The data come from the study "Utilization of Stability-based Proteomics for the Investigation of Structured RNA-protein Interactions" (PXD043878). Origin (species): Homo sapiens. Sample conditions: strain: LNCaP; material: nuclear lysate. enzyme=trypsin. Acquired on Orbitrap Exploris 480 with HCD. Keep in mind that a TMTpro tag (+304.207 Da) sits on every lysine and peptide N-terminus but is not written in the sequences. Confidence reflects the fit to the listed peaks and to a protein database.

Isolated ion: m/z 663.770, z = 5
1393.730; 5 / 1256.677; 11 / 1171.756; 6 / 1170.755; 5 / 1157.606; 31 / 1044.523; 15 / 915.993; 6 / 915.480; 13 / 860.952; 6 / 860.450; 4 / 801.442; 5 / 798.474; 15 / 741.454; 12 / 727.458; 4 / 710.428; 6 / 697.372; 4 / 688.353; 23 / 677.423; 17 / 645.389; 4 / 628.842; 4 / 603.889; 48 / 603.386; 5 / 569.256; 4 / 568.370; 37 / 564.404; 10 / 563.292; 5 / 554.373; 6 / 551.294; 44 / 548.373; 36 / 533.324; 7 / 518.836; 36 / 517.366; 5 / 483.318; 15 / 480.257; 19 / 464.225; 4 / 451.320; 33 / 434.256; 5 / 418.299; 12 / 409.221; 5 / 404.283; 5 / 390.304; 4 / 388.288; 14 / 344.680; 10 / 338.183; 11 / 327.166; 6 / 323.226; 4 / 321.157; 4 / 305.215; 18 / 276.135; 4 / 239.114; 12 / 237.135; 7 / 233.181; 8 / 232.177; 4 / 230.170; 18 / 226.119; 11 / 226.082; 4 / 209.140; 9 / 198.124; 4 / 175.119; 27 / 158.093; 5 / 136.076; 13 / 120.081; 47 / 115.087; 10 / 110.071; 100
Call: IDKAVAFQNPQTHVIENLHAAAYR
Match confidence: 99%
Molecular formula: C137[13C]14H238N38[15N]4O41
Share of listed intensity explained: 77%
Bonds covered: 21 of 23
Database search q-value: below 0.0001
Protein match: Cytochrome b-c1 complex subunit 2, mitochondrial (UQCRC2, P22695)
Taxon: Homo sapiens
Annotation: imm. H at 110.071, imm. F at 120.081, imm. Y at 136.076, y1-NH3 at 158.093, y1 at 175.119, internal-PQ-CO at 198.124, internal-HV-CO at 209.140, internal-PQ at 226.119, internal-HV at 237.135, internal-TH at 239.114, internal-FQ at 276.135, intact tag at 305.215, y2-NH3 at 321.157, internal-PQT at 327.166, y2 at 338.183, y6^2 at 344.680, a1 at 390.304, y3 at 409.221, b1 at 418.299, internal-PQTH at 464.225, y4 at 480.257, b3^2 at 483.318, b4^2 at 518.836, b2 at 533.324, y5 at 551.294, internal-PQTHV at 563.292, b5^2 at 568.370, b6^2 at 603.889, y11^2 at 628.842, b7^2 at 677.423, y6 at 688.353, y12^2 at 697.372, b8^2 at 741.454, b9^2 at 798.474, y7 at 801.442, y15^2 at 860.450, y15^2 isotope at 860.952, y8 at 915.480, y9 at 1044.523, y10 at 1157.606, y11 at 1256.677, y12 at 1393.730